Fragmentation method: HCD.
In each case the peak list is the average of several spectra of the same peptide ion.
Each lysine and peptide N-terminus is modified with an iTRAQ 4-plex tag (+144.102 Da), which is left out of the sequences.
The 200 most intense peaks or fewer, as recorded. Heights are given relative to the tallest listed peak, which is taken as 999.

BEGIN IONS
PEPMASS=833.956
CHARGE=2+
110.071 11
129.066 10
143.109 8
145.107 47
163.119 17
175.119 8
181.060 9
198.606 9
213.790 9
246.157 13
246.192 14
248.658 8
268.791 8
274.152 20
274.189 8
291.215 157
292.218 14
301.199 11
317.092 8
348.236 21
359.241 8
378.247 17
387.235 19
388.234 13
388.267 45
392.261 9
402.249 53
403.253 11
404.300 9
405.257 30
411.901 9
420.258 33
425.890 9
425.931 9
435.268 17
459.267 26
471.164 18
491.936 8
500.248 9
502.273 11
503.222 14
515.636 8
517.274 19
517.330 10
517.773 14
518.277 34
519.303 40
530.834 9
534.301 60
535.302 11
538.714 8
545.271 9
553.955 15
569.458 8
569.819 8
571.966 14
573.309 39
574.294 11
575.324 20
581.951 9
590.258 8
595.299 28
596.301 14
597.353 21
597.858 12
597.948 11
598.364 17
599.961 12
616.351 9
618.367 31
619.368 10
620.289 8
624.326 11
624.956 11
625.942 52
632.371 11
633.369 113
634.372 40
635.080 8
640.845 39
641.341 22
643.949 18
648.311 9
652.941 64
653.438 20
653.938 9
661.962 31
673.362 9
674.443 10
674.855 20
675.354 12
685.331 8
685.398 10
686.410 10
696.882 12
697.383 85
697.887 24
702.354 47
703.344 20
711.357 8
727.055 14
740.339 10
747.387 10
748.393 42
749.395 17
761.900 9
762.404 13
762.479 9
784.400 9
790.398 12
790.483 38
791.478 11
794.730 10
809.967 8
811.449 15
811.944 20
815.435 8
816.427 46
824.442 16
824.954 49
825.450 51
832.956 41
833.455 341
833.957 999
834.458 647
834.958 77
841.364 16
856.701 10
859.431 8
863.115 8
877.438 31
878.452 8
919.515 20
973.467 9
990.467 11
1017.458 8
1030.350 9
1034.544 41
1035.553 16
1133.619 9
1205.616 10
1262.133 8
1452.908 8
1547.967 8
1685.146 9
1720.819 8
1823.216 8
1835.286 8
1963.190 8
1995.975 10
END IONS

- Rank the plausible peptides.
  EIMKEDVNEK
ID confidence: secure

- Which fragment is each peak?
  y1 +K (291.215) | y2 +E (420.258) | y3 +N (534.301) | y4 +V (633.369) | y5 +D (748.393) | y6 +E (877.438) | y7++ +K (575.324) | y8++ +M (640.845) | y9++ +I (697.383) | b1 +E (274.152) | b2 +I (387.235) | b3 +M (518.277) | b5 +KE (919.515) | b6 +D (1034.544) | b7 +V (1133.619) | b8++ +N (624.326) | y1-NH3 (274.189) | y2-H2O (402.249) | y3-NH3 (517.274) | y6-H2O (859.431) | a1 (246.157) | a2 (359.241) | precursor-H2O++ (824.954) | precursor++ (833.957) | internal-IMK (517.330) | internal-KEDV (616.351) | internal-MKED (648.311) | intact tag (145.107) | y1 isotope (292.218) | y2-H2O isotope (403.253) | y3 isotope (535.302) | y4 isotope (634.372) | y8++ isotope (641.341) | y9++ isotope (697.887) | y5 isotope (749.395) | precursor-H2O++ isotope (825.450) | precursor++ isotope (834.458) | precursor++ 2nd isotope (834.958) | y6 isotope (878.452) | b6 isotope (1035.553)